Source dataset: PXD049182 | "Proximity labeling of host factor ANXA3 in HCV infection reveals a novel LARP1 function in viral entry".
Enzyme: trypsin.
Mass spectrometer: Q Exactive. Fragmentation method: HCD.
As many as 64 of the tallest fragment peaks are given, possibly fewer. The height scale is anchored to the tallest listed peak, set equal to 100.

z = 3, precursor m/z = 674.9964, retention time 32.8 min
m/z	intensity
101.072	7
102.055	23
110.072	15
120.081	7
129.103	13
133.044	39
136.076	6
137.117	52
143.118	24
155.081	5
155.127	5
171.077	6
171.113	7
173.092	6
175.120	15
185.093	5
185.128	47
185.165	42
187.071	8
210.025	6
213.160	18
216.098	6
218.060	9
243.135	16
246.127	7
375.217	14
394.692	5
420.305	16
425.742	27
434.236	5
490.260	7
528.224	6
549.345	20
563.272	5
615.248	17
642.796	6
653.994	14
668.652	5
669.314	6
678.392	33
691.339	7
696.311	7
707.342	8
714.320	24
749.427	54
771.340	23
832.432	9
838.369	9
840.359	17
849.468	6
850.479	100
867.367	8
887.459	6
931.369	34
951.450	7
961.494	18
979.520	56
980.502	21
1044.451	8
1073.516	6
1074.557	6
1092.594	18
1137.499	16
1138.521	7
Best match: K[Label:13C(6)15N(2)]M[Oxidation]EDSVGC[Carbamidomethyl]LETAEEVK[Label:13C(6)15N(2)]R[Label:13C(6)15N(4)] 0.99
Modified residues: a heavy SILAC label on K1, oxidation on M2, carbamidomethylation on C8, a heavy SILAC label on K16 and a heavy SILAC label on R17
Mass error: +3.2 ppm
Intensity explained: 61%
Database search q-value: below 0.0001
Protein: Myosin-9 (MYH9, P35579)
Neutral mass: 2021.967 Da
Order taken from the database: K1-D4, V15-K16
Peak assignments: 102.06 is imm(E), 133.04 is imm(C(cam)), 155.08 is internal TA-H2O, 173.09 is internal TA, 185.13 is y1, 218.06 is internal GC[Carbamidomethyl], 243.14 is internal LE, 375.22 is y6++, 420.31 is y3, 425.74 is y7++, 490.26 is y8++, 528.22 is b4, 549.35 is y4, 615.25 is b5, 669.31 is p-NH3+++, 678.39 is y5, 696.31 is b6-H2O, 707.34 is b7-CH4SO, 714.32 is b6, 749.43 is y6, 771.34 is b7, 850.48 is y7, 931.37 is b8, 961.49 is y8-H2O, 979.52 is y8, 1044.45 is b9, 1092.59 is y9